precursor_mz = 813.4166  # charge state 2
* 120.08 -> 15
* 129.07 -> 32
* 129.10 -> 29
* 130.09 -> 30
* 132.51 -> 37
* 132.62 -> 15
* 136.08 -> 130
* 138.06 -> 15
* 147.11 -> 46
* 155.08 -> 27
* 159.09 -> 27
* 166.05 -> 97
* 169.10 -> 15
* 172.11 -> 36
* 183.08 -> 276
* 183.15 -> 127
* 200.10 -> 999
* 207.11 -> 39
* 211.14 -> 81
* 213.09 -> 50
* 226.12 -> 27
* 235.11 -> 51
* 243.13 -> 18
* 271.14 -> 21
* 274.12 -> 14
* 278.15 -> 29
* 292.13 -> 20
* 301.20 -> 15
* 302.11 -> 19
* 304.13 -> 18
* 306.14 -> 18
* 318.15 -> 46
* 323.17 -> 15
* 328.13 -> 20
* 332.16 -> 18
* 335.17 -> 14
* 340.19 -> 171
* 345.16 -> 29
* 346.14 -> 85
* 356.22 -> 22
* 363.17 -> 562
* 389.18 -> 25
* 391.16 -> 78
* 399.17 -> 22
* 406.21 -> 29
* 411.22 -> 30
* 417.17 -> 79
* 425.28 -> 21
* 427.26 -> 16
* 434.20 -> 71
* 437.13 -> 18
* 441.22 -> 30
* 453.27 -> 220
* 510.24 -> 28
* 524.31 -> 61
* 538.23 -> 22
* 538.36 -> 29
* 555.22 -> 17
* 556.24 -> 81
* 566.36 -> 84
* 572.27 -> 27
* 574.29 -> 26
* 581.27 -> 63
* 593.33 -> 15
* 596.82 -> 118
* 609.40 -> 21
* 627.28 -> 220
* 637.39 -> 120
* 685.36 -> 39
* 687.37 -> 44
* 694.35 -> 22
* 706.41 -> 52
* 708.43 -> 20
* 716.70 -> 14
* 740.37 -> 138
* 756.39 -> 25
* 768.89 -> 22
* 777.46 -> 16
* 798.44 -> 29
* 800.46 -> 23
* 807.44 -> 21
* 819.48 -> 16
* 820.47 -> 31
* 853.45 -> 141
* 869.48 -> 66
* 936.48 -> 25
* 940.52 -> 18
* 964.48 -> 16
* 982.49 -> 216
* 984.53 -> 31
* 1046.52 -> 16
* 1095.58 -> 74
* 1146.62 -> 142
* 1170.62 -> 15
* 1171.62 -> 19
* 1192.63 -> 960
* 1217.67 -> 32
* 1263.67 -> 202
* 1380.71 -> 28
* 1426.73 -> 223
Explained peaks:
- 129.10: y1-H2O
- 130.09: y1-NH3
- 136.08: Imm-Y
- 147.11: y1
- 169.10: internal-AP
- 172.11: a2
- 183.08: b2-NH3
- 183.15: internal-PI-CO
- 200.10: b2
- 207.11: internal-YA-CO
- 211.14: internal-PI
- 235.11: internal-YA
- 243.13: internal-IE
- 278.15: y2
- 292.13: internal-QY
- 332.16: internal-YAP
- 335.17: a3
- 340.19: internal-PIE
- 345.16: b3-H2O
- 346.14: b3-NH3
- 356.22: internal-IEL
- 363.17: b3
- 406.21: a4
- 411.22: internal-APIE
- 417.17: b4-NH3
- 427.26: internal-ELIA
- 434.20: b4
- 441.22: y3
- 453.27: internal-PIEL
- 538.23: y4-H2O
- 556.24: y4
- 566.36: internal-PIELI
- 596.82: y10++
- 627.28: y5
- 637.39: internal-PIELIA
- 740.37: y6
- 768.89: y13-H2O++
- 853.45: y7
- 964.48: y8-H2O
- 982.49: y8
- 1095.58: y9
- 1192.63: y10
- 1263.67: y11
- 1426.73: y12
Suggested sequence: AQYAPIELIAS[Formyl]YMK
Confidence: 0.90
Other candidates: -
Modifications: formylation on S11 | Elemental formula: C75H116N16O22S | Calculated mass: 1624.8171 Da | Error: +1.0 ppm | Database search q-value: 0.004 | Neutral mass: 1624.819 Da | Residues the ladder does not order: A1-Q2

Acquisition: Organism of origin: Segatella baroniae B14. Conditions of this sample: strain: B14; material: cells; medium: M2-B. The digestion used trypsin. Fragmentation by HCD; spectra measured on Q Exactive HF.